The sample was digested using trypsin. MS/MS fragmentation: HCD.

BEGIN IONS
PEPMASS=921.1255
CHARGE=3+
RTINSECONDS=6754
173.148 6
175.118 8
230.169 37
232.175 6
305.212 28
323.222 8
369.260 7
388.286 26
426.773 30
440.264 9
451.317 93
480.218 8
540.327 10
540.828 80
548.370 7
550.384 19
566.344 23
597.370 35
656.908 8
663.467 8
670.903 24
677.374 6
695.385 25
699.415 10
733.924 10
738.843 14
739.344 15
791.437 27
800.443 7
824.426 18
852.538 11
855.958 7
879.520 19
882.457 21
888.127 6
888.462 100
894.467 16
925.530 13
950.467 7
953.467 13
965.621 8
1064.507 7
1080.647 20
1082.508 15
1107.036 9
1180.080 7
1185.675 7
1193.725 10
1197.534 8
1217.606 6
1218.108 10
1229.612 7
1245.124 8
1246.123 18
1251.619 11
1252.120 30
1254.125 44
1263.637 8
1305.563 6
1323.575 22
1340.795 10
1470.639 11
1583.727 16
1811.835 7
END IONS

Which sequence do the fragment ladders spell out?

The neutral mass is 2760.355 Da for the 3+ precursor at m/z 921.1255.

y ions, from the C-terminus, starting at water plus a proton (19.018):
y1 451.317: +432.299 = K(+304.21)
y2 566.344: +115.027 = D
y3 695.385: +129.041 = E
y4 824.426: +129.041 = E
y5 953.467: +129.041 = E
y6 1082.508: +129.041 = E
y7 1197.534: +115.026 = D
Delta (MH+ - last y): 1563.83 = a gap, left open

b ions in order from the N-terminus, measured from a proton (1.007):
b2 852.538: +851.531 = a gap (could be D + K(+304.21), after taking off the terminal +304.21, in either order)
b3 965.621: +113.083 = L/I
b4 1080.647: +115.026 = D
b5 1193.725: +113.078 = L/I
b6 1340.795: +147.070 = F

From b 1340.795, y 1197.534 and the neutral mass: 224.04 = a gap, left open

From these steps alone: <gap 851.531>LDLF<gap 224.04>DEEEEDK(tmtpro). Any L could be I.

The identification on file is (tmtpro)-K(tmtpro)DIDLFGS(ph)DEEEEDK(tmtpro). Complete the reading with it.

- (tmtpro)-K(tmtpro)D: calculated 851.536, observed 851.531
- GS(ph): calculated 224.020, observed 224.04
Total: 2760.356 Da calculated, 2760.355 Da from the precursor.

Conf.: confident
Annotation:
whole tag	305.212
b1++	369.260
b2++	426.773
y1	451.317
b4++	540.828
y2	566.344
b5++	597.370
b6++	670.903
y3-H2O	677.374
y3	695.385
b7++	699.415
b8-H3PO4++	733.924
b9-H3PO4++	791.437
y4	824.426
b2	852.538
b10-H3PO4++	855.958
precursor-H3PO4+++	888.462
y5	953.467
b3	965.621
y6-H2O	1064.507
b4	1080.647
y6	1082.508
b14-H3PO4++	1107.036
b5	1193.725
y7	1197.534
y9-H3PO4	1323.575
b6	1340.795
y10-H3PO4	1470.639
y11-H3PO4	1583.727
y13-H3PO4	1811.835